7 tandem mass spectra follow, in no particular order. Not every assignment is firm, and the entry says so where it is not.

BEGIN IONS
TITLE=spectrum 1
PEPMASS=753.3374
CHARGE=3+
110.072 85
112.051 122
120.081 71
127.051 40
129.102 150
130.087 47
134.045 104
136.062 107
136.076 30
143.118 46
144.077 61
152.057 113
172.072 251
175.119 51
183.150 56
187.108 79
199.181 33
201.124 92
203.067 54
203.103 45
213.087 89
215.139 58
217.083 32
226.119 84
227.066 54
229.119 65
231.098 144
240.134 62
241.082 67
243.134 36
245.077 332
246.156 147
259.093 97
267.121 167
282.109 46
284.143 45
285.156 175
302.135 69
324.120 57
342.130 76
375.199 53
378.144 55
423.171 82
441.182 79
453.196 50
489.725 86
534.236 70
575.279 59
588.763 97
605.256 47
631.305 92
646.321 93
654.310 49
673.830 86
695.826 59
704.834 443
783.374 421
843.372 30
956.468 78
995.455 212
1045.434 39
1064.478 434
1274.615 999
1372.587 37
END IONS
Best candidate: NGLEETEIPLS(+79.97)PDHAAEEAR (high, 99%)
Error: +0.2 ppm
Explained intensity: 50%
Residues the ladder does not order: N1-G2, E4-I8, P9-S11, P12-D13, A16-E17
Assigned peaks: 110.072 Imm-H | 144.077 a2 | 172.072 b2 | 175.119 y1 | 203.103 ET-CO internal | 213.087 PD internal | 215.139 LE-CO internal | 231.098 ET internal | 241.082 EE-H2O internal | 243.134 LE internal | 246.156 y2 | 259.093 EE internal | 285.156 b3 | 375.199 y3 | 378.144 PLS(+79.97) internal | 575.279 y5 | 646.321 y6 | 783.374 y7 | 995.455 y9 | 1064.478 y10-H3PO4 | 1274.615 y12-H3PO4 | 1372.587 y12

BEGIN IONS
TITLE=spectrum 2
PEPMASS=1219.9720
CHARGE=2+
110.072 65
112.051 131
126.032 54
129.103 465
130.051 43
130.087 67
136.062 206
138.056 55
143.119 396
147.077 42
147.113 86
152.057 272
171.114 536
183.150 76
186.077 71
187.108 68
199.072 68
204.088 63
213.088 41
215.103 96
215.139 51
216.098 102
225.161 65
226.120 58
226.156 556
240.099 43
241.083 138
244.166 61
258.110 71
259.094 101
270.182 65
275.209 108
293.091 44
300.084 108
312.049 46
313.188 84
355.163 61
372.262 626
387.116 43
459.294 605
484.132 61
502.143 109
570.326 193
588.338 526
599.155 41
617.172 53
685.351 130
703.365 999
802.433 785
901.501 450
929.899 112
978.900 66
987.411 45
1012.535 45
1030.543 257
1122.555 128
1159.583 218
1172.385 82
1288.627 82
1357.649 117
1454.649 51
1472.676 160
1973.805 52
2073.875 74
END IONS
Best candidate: AVVDS(+79.97)DSDDS(+79.97)EEEVVDESPKK (low, 50%); else AVVDSDS(+79.97)DDS(+79.97)EEEVVDESPKK (low, 45%); else AVVDS(+79.97)DS(+79.97)DDSEEEVVDESPKK (very low, 5%)
Source protein: Activated RNA polymerase II transcriptional coactivator p15 (A0A913XQD3)
Species: Exaiptasia diaphana
Assigned peaks (best match): 129.103 y1-H2O | 130.087 y1-NH3 | 143.119 a2 | 147.113 y1 | 171.114 b2 | 187.108 VD-CO internal | 215.103 VD internal | 226.156 PK internal | 241.083 EE-H2O internal | 259.094 EE internal | 270.182 b3 | 275.209 y2 | 313.188 SPK internal | 372.262 y3 | 459.294 y4 | 570.326 y5-H2O | 588.338 y5 | 685.351 y6-H2O | 703.365 y6 | 802.433 y7 | 901.501 y8 | 1012.535 y9-H2O | 1030.543 y9 | 1159.583 y10 | 1288.627 y11 | 1357.649 y12-H3PO4 | 1472.676 y13-H3PO4

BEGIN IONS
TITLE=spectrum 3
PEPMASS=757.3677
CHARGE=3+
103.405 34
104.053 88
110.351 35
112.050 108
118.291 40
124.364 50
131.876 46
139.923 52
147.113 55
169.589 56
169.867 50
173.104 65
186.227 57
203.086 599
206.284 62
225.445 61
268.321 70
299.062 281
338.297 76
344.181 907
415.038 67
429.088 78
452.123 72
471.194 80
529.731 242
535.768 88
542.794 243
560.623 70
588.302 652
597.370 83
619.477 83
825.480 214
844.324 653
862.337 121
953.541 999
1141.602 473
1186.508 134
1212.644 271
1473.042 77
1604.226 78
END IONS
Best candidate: APGPSS(+79.97)PTSPVAGMGAIDLHSIK (low, 45%); else APGPSSPTS(+79.97)PVAGMGAIDLHSIK (very low, 25%); else APGPS(+79.97)SPTSPVAGMGAIDLHSIK (very low, 15%); else something unlisted (very low, 15%)
Source protein: SH3 domain-containing protein (A0A913XVW7)
Species: Exaiptasia diaphana
Assigned peaks (best match): 104.053 Imm-M | 147.113 y1 | 542.794 y10++ | 597.370 y5 | 825.480 y7 | 844.324 b9-H2O | 862.337 b9 | 953.541 y9 | 1141.602 y11 | 1186.508 b13 | 1212.644 y12

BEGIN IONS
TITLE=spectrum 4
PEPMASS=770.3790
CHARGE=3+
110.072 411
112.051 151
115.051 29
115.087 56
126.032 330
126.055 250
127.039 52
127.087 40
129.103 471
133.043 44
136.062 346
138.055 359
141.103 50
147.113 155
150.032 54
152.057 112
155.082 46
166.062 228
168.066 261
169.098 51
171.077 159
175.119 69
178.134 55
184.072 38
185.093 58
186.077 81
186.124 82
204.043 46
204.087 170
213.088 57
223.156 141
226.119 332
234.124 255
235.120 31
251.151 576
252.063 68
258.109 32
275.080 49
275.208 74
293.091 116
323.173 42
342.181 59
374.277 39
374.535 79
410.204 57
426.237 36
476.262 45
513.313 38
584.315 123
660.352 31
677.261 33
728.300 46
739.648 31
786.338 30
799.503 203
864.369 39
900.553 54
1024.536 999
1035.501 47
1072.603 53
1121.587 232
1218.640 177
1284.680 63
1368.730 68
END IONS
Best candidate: LHPQPSPST(+79.97)PDGDTPTQVVKK (low, 60%); else LHPQPSPS(+79.97)TPDGDTPTQVVKK (very low, 30%); else LHPQPS(+79.97)PSTPDGDTPTQVVKK (very low, 10%)
Source protein: C3H1-type domain-containing protein (A0A913XLN1)
Species: Exaiptasia diaphana
Assigned peaks (best match): 110.072 Imm-H | 129.103 y1-H2O | 147.113 y1 | 223.156 a2 | 251.151 b2 | 275.208 y2 | 323.173 PQP internal | 374.277 y3 | 410.204 PQPS internal | 426.237 PTQV internal | 476.262 b4 | 660.352 b6 | 799.503 y7 | 900.553 y8 | 1072.603 y10 | 1284.680 y12

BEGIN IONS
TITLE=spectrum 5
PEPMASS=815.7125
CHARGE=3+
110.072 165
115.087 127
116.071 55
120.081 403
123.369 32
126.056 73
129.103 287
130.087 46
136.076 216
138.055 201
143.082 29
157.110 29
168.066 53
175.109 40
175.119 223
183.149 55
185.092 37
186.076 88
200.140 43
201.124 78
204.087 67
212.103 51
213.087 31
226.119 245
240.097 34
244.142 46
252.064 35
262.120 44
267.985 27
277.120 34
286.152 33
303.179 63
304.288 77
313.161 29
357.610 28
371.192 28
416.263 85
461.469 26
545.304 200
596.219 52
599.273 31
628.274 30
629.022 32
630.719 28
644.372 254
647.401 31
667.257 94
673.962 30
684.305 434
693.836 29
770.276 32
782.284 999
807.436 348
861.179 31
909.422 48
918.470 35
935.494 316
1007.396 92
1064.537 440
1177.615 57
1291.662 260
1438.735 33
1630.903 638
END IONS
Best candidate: RSS(+79.97)NAADPQFNLEQYVELQR (medium, 80%); else RS(+79.97)SNAADPQFNLEQYVELQR (very low, 15%)
Source protein: small monomeric GTPase (A0A913Y0H1)
Species: Exaiptasia diaphana
Assigned peaks (best match): 115.087 AA-CO internal | 120.081 Imm-F | 136.076 Imm-Y | 143.082 AA internal | 157.110 y1-H2O | 175.119 y1 | 185.092 DP-CO internal | 213.087 DP internal | 226.119 PQ internal | 244.142 b2 | 262.120 FN internal | 286.152 y2-NH3 | 303.179 y2 | 313.161 b3-H3PO4 | 371.192 LEQ internal | 416.263 y3 | 545.304 y4 | 596.219 b5 | 644.372 y5 | 667.257 b6 | 684.305 b7-H3PO4 | 782.284 b7 | 807.436 y6 | 909.422 b9-H3PO4 | 918.470 y7-NH3 | 935.494 y7 | 1007.396 b9 | 1064.537 y8 | 1177.615 y9 | 1291.662 y10 | 1438.735 y11

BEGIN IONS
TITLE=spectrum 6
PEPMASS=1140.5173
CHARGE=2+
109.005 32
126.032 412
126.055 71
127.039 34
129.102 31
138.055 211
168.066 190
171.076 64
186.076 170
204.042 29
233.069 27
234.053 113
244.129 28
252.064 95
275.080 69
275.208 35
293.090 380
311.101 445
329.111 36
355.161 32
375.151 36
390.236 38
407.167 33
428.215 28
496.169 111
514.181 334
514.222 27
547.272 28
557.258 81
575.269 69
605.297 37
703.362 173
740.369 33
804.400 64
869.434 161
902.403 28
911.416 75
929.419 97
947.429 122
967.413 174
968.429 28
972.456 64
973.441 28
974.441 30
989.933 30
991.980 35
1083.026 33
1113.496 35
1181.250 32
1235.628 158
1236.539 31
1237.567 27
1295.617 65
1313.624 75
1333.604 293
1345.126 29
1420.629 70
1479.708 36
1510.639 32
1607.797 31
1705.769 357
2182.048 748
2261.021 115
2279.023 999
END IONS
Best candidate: TVTSGEPSTSPPTAPS(+79.97)PTDDKK (fairly high, 90%)
Error: -0.3 ppm
Explained intensity: 30%
Source protein: Cilia- and flagella-associated protein 36 (A0A913Y5K5)
Species: Exaiptasia diaphana
Residues the ladder does not order: T1-T3, S4-E6, P7-T9, P12-A14, P15-S16, P17-D19
Assigned peaks: 129.102 y1-H2O | 275.208 y2 | 375.151 TSGE internal | 390.236 y3 | 428.215 b5-H2O | 547.272 a6 | 557.258 b6-H2O | 575.269 b6 | 703.362 y6 | 804.400 y16-H3PO4++ | 869.434 y8-H3PO4 | 929.419 b10-H2O | 947.429 b10 | 967.413 y8 | 989.933 y19++ | 1235.628 y12-H3PO4 | 1236.539 y11 | 1295.617 b14-H2O | 1313.624 b14 | 1333.604 y12 | 1420.629 y13 | 1479.708 b16-H3PO4 | 1607.797 y16-H3PO4 | 1705.769 y16

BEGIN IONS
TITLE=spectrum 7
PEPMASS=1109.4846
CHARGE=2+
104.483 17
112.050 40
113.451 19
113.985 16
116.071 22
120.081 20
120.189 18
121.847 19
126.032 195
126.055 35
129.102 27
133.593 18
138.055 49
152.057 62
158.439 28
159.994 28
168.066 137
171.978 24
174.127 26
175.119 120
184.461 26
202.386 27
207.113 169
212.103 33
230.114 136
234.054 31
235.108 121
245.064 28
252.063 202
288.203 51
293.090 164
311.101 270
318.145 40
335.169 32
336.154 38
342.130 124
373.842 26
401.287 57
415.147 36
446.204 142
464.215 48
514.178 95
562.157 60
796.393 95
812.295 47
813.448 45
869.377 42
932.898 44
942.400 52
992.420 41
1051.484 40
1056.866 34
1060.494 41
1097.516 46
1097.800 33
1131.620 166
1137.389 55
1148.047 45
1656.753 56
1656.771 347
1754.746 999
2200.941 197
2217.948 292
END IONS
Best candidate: SFTQPDSDNESVDS(+79.97)LDILR (high, 99%)
Error: +3.2 ppm
Explained intensity: 54%
Residues the ladder does not order: S1-F2, P5-E10, S11-D13, S14-D16
Assigned peaks: 120.081 Imm-F | 175.119 y1 | 207.113 a2 | 212.103 TQ-H2O internal | 230.114 TQ internal | 235.108 b2 | 288.203 y2 | 318.145 b3-H2O | 336.154 b3 | 401.287 y3 | 415.147 PDSD internal | 446.204 b4-H2O | 464.215 b4 | 796.393 y6 | 813.448 y7-H3PO4 | 869.377 y15-NH3++ | 932.898 y16-H2O++ | 992.420 y17++ | 1060.494 prec-H3PO4++ | 1097.516 y9 | 1656.771 y15-H3PO4 | 1754.746 y15 | 2217.948 prec

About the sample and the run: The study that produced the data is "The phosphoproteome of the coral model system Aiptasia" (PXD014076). Sample source (organism): Exaiptasia diaphana. Urea lysis, FASP trypsin/Lys-C digestion, high pH reversed-phase fractionation, TiO2 phosphopeptide enrichment, nanoLC on C18 with Q Exactive HF (DDA) or Orbitrap Fusion Lumos (DIA). Protease: trypsin. Peaks come from MaxQuant's processed lists, in which most multiply charged fragments are given as 1+.